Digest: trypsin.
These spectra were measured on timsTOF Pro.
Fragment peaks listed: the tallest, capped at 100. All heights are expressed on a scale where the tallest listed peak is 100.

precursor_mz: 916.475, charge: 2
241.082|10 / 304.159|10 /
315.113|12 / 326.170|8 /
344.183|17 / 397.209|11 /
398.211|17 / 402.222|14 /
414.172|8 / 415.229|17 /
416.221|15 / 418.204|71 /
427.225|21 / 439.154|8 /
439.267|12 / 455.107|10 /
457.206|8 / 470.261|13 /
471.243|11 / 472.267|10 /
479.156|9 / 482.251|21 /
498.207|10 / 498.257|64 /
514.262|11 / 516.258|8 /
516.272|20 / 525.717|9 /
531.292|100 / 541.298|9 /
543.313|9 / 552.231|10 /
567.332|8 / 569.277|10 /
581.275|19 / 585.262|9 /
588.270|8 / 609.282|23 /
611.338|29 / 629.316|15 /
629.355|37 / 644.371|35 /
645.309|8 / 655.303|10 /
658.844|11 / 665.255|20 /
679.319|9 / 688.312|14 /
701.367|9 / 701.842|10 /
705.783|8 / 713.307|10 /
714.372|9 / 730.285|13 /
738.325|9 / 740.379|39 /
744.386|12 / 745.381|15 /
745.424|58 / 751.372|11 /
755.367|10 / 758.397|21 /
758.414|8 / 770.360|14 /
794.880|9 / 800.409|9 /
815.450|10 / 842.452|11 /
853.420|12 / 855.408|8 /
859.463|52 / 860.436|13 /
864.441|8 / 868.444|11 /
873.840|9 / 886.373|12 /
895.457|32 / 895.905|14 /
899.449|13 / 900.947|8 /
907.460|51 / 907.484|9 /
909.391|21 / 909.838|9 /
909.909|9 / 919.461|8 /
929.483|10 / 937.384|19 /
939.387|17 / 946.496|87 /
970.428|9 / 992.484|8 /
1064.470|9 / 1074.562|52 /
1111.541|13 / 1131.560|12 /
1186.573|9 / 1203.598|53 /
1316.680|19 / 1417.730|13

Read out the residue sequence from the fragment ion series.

With a charge of 2+, the precursor at m/z 916.475 amounts to 1830.935 Da as a neutral molecule.

With water plus a proton (19.018) as the starting point, the y ladder from the C-terminus reads:
y2 304.159: +285.141 = possibly E + R, or V + W
y3 418.204: +114.045 = N
y4 531.292: +113.088 = L/I
y5 644.371: +113.079 = L/I
y6 745.424: +101.053 = T
y7 859.463: +114.039 = N
y8 946.496: +87.033 = S
y9 1074.562: +128.066 = Q
y10 1203.598: +129.036 = E
y11 1316.680: +113.082 = L/I
y12 1417.730: +101.050 = T
The gap from the last y ion to the whole peptide (MH+) is 414.21, which corresponds to a stretch of undetermined residues

We read the b series from the N-terminus, starting from a proton (1.007):
b? 344.183: +343.176 = a stretch of undetermined residues
b? 516.272: +172.089 = possibly A + T
b? 629.355: +113.083 = L/I
b? 758.397: +129.042 = E

Across the two ladders, b 344.183 to the complement of y 1417.730: 71.04 = A

The steps fix [gap 343.176]ATLEQSNTLLN[gap 285.141], where a mass stands for residues that they leave open. L stands for leucine or isoleucine, which have the same mass.

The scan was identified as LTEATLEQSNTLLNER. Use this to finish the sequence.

LTE weighs 343.174, for the gap of 343.176.
ER weighs 285.144, for the gap of 285.141.
Its calculated mass is 1830.932 Da, and the precursor gives 1830.935.

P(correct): 0.99
Fragment ions:
- y2, 304.159
- b3-H2O, 326.170
- b3, 344.183
- b4-H2O, 397.209
- y3, 418.204
- int LLNE, 470.261
- b5-H2O, 498.257
- y4-NH3, 514.262
- b5, 516.272
- y4, 531.292
- b6-H2O, 611.338
- b6, 629.355
- y5, 644.371
- y11^2+, 658.844
- b7-H2O, 740.379
- y6, 745.424
- b7, 758.397
- y14-H2O^2+, 800.409
- y7-NH3, 842.452
- y7, 859.463
- b8-H2O, 868.444
- p-H2O^2+, 907.460
- y8-NH3, 929.483
- y8, 946.496
- y9, 1074.562
- y10-NH3, 1186.573
- y10, 1203.598
- y11, 1316.680
- y12, 1417.730